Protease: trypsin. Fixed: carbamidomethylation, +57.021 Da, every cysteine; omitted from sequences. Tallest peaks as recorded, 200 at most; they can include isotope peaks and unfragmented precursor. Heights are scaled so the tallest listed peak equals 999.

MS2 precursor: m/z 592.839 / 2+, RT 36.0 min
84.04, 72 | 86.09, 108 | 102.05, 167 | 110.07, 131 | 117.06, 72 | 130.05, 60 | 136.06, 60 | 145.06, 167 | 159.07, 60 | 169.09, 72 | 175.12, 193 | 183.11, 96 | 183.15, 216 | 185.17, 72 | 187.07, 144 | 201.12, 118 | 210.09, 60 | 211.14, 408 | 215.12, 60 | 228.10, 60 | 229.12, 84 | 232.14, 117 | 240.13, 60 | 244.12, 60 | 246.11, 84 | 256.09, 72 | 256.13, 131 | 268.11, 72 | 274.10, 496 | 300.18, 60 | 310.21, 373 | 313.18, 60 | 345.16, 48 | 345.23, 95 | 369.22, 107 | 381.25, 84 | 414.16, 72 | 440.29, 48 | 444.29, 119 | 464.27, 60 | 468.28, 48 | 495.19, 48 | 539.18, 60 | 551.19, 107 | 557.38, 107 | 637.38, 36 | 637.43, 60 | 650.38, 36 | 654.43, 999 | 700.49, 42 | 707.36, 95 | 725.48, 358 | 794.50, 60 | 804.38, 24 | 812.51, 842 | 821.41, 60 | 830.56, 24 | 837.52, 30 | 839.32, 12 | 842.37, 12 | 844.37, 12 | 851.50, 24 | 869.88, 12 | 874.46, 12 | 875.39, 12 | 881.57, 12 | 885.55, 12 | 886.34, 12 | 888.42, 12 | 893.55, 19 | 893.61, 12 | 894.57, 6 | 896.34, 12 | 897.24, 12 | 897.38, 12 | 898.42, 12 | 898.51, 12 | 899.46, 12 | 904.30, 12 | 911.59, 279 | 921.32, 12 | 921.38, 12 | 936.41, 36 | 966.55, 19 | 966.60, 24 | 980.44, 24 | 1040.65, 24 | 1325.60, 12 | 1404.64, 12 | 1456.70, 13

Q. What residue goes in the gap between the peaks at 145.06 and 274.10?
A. Gap: 129.04 | Match: glutamate (E) | Residue mass: 129.04

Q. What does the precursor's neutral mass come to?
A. It is 1183.663 Da, since (m/z − 1.00728) × 2 gives that value.

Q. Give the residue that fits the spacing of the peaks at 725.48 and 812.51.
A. The residue mass of serine (S) is 87.03, which matches the gap of 87.03.

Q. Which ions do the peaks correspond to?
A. 175.12 is y1, 232.14 is y2, 345.23 is y3, 444.29 is y4, 557.38 is y5, 654.43 is y6, 725.48 is y7, 812.51 is y8, 911.59 is y9, 1040.65 is y10, 145.06 is b2, 274.10 is b3, 215.12 is y2-NH3, 637.38 is y6-NH3, 794.50 is y8-H2O, 893.55 is y9-H2O, 256.09 is b3-H2O, 117.06 is a2, 246.11 is a3, 169.09 is int AP, 187.07 is int GE, 229.12 is int EV, 256.13 is int SAP, 310.21 is int PIV, 369.22 is int SAPI, 381.25 is int APIV, 84.04 is immonium E-H2O, 86.09 is immonium L/I, 102.05 is immonium E, 894.57 is y9-H2O iso1

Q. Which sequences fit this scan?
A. SGEVSAPIVIGR
Conf.: 99%

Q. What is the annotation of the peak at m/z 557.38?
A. At m/z 557.38 the ion is y5, which denotes the last 5 residues (IVIGR), charge 1+.

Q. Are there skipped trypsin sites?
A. No site was missed.

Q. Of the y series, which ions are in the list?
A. y1, y2, y3, y4, y5, y6, y7, y8, y9 and y10.

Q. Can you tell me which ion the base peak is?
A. What appears at m/z 654.43 is y6, namely the last 6 residues (PIVIGR), charge 1+.